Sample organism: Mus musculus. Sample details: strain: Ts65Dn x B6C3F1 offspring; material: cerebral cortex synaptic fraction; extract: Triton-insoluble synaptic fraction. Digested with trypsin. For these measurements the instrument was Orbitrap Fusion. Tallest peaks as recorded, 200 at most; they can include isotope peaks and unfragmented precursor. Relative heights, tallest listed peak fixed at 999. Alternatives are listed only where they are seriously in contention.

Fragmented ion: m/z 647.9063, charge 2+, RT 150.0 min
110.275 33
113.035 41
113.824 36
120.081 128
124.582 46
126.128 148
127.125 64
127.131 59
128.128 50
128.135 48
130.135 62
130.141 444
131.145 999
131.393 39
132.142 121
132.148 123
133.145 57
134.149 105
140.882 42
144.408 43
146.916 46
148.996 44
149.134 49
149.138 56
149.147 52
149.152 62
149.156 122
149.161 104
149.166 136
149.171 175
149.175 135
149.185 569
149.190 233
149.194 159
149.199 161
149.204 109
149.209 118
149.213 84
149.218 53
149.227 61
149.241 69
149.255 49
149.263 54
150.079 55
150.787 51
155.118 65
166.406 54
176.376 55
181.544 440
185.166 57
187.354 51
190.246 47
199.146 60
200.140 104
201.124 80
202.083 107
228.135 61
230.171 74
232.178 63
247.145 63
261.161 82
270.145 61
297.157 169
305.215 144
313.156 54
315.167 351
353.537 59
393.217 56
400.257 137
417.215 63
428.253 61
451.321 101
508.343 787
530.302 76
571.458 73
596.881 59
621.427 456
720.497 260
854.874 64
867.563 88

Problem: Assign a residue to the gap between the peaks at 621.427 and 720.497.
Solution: The observed gap, 99.070, agrees with the residue mass of valine (V), 99.068.

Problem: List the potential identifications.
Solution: LSNIFVIGK(+304.21)
Probability: 0.99

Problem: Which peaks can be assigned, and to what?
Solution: 120.081 imm. F, 126.128 reporter, 127.125 reporter, 127.131 reporter, 128.128 reporter, 128.135 reporter, 130.135 reporter, 130.141 reporter, 131.145 reporter, 132.142 reporter, 132.148 reporter, 133.145 reporter, 134.149 reporter, 201.124 b2, 297.157 b3-H2O, 305.215 intact tag, 315.167 b3, 400.257 a4, 428.253 b4, 451.321 y1, 508.343 y2, 621.427 y3, 720.497 y4, 867.563 y5

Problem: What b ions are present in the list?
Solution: b2, b3 and b4.

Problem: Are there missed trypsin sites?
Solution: No missed sites.